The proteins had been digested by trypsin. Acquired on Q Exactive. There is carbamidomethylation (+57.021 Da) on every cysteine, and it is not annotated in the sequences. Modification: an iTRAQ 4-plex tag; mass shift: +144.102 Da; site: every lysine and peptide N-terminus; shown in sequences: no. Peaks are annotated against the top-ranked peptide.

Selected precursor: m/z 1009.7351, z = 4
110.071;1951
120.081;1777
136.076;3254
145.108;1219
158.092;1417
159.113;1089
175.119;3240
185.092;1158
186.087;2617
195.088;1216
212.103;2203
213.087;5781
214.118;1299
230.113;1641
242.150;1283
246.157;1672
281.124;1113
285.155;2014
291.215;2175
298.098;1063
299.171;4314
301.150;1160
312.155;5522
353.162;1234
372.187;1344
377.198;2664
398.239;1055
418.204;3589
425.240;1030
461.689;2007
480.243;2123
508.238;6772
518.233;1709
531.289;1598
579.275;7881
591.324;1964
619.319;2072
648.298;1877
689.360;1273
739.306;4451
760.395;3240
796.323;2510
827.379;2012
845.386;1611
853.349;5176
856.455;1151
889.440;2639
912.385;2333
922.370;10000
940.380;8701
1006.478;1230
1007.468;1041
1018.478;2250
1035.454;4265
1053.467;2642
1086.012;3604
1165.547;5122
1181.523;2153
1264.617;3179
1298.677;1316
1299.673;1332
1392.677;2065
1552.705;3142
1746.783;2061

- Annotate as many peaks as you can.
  {"110.071": "Imm-H", "120.081": "Imm-F", "145.108": "cleaved tag", "158.092": "y1-NH3", "175.119": "y1", "185.092": "internal-PD-CO", "186.087": "internal-NA", "195.088": "internal-GH", "212.103": "internal-QT-H2O", "213.087": "internal-PD", "214.118": "internal-VN", "230.113": "internal-QT", "242.150": "internal-IQ", "246.157": "b1", "285.155": "internal-VNA", "298.098": "internal-HC", "299.171": "internal-NAL", "301.150": "internal-SVN", "312.155": "internal-VPD", "372.187": "y7-NH3++", "377.198": "b2", "398.239": "internal-VNAL", "418.204": "y4", "425.240": "internal-LVPD", "480.243": "a3", "508.238": "b3", "531.289": "y5", "579.275": "b4", "619.319": "internal-PDVLGH", "739.306": "b5", "760.395": "y7", "796.323": "b6", "845.386": "y14++", "853.349": "b7", "889.440": "y8", "912.385": "a8", "922.370": "b8-H2O", "940.380": "b8", "1018.478": "y9", "1035.454": "b9-H2O", "1053.467": "b9", "1086.012": "y19++", "1165.547": "y10", "1181.523": "b10", "1264.617": "y11", "1392.677": "y12", "1552.705": "y13", "1746.783": "y15"}

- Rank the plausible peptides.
  TMMACGGSIQTSVNALVPDVLGHCQVFEETQIGGER (99%)

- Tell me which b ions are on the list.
  b1, b2, b3, b4, b5, b6, b7, b8, b9 and b10.

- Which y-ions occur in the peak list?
  y1, y4, y5, y7, y8, y9, y10, y11, y12, y13, y14, y15 and y19.